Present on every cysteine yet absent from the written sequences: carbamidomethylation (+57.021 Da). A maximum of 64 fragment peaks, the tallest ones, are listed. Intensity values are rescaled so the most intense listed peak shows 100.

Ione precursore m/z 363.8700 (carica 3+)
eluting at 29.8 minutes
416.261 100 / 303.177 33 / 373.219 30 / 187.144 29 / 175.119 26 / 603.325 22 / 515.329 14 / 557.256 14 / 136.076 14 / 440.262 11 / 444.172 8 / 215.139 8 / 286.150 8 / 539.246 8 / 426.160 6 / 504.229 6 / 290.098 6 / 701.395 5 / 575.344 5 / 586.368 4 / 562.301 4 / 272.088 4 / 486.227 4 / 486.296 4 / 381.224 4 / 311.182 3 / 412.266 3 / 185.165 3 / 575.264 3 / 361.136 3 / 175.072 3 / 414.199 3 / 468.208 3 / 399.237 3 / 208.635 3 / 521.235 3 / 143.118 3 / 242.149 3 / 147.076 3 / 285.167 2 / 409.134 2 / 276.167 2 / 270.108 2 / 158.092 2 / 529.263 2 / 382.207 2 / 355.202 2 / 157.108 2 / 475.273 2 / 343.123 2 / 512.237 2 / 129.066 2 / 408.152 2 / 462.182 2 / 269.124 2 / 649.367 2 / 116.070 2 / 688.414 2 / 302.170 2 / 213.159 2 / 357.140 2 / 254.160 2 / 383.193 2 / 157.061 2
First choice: TISSDAVLQR
Confidence: very likely, 90%
Modifications: none | Elemental formula: C45H80N14O17 | Error: +5.1 ppm | Matched intensity: 63% | Bond coverage: 8 of 9 | Species: Homo sapiens | Residues whose order the peaks leave open: T1-I2
Labelled peaks:
ion	m/z
y3	416.261
y2	303.177
a2	187.144
y1	175.119
y4	515.329
b6-H2O	557.256
b2	215.139
y2-NH3	286.150
b5	504.229
internal SSD	290.098
y6	701.395
y5	586.368
internal SSD-H2O	272.088
internal VL-CO	185.165
b6	575.264
internal SSDA	361.136
internal SS	175.072
y3-NH3	399.237
y3++	208.635
internal LQ	242.149
internal SS-CO	147.076
y2-H2O	285.167
y1-NH3	158.092
y1-H2O	157.108
b3	302.170
internal VL	213.159
internal SS-H2O	157.061

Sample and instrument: The origin of the sample is Homo sapiens. The enzyme used for digestion was trypsin. Fragmentation type: HCD.